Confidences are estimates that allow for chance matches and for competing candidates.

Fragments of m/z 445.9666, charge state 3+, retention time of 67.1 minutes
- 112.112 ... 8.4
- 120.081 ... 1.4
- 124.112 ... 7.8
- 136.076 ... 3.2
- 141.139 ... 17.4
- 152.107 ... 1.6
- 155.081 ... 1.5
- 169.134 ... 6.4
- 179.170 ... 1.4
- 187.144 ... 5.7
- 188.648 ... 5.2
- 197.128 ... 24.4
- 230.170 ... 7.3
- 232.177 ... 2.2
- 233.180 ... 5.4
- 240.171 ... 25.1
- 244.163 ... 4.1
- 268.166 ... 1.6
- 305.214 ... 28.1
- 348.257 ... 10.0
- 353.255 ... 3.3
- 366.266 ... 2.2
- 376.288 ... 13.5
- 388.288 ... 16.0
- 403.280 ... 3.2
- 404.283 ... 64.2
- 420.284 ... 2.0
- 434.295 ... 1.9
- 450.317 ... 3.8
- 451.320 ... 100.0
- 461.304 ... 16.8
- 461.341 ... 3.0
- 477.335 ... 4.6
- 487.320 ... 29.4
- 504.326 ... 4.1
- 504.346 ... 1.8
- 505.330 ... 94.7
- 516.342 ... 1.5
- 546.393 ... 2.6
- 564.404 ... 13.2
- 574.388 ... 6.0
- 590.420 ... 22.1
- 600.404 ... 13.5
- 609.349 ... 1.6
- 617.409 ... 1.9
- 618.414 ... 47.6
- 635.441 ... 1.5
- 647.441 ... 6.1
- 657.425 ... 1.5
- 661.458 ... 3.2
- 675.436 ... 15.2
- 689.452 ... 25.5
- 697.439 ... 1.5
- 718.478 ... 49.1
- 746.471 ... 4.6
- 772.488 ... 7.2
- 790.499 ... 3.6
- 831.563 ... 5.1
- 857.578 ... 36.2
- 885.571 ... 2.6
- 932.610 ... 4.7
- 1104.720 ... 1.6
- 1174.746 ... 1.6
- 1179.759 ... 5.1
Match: (+304.21)-VTLAT(-18.01)LK(+304.21)
Posterior probability: 0.90
Molecular formula: C50[13C]14H112N10[15N]4O15
Calculated monoisotopic mass: 1334.8783 Da
Mass error: -0.2 ppm
Explained intensity: 74%
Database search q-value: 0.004
Stretches of unproven order: none
Explained peaks: 451.320 [y1], 564.404 [y2], 647.441 [y3], 718.478 [y4], 831.563 [y5], 932.610 [y6], 404.283 [b1], 505.330 [b2], 618.414 [b3], 689.452 [b4], 772.488 [b5], 885.571 [b6], 434.295 [y1-NH3], 546.393 [y2-H2O], 487.320 [b2-H2O], 600.404 [b3-H2O], 376.288 [a1], 477.335 [a2], 590.420 [a3], 661.458 [a4], 857.578 [a6], 155.081 [internal AT(-18.01)], 169.134 [internal T(-18.01)L-CO], 197.128 [internal T(-18.01)L], 268.166 [internal LAT(-18.01)], 305.214 [whole tag]

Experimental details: Biological source: Rattus norvegicus. Sample details: material: hippocampus; time: aged (70 weeks old at start); tmt mix: ethanol gavage and water gavage rats; fraction: 20. Protein cleavage by trypsin. Instrument | Q Exactive HF.